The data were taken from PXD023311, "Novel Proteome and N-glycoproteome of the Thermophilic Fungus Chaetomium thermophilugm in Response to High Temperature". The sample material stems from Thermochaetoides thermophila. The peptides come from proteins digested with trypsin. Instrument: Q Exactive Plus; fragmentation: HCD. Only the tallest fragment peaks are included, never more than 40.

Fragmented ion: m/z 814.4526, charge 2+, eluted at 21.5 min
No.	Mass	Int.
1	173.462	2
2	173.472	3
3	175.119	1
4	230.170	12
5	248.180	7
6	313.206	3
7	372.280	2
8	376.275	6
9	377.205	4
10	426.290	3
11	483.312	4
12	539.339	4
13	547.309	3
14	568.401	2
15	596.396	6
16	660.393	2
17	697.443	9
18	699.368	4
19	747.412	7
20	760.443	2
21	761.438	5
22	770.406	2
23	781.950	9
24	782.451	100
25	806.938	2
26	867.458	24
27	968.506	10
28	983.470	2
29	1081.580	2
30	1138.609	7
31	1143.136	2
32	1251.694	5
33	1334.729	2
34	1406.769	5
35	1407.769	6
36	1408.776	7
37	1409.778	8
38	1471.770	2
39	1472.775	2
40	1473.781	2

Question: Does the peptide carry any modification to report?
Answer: Yes. To report: a TMT 6/10/11-plex tag on the N-terminus, oxidation on M1, carbamidomethylation on C8 and a TMT 6/10/11-plex tag on K10.

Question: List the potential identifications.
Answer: (+229.16)-M(+15.99)LGITPAC(+57.02)YK(+229.16) (secure, 99%)

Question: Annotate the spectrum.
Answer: 376.28 = y1; 539.34 = y2; 699.37 = y3; 770.41 = y4; 867.46 = y5; 968.51 = y6; 1081.58 = y7; 1138.61 = y8; 1251.69 = y9; 377.21 = b1; 547.31 = b3; 660.39 = b4; 761.44 = b5; 426.29 = b2-CH4SO; 483.31 = b3-CH4SO; 596.40 = b4-CH4SO; 697.44 = b5-CH4SO; 782.45 = prec-CH4SO(2+); 230.17 = intact tag

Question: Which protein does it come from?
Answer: Ribosomal protein S15-like protein (CTHT_0006540, G0RYF8, Chaetomium thermophilum), residues 297 to 306.

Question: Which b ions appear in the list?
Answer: b1, b3, b4 and b5.

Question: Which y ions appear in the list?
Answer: y1, y2, y3, y4, y5, y6, y7, y8 and y9.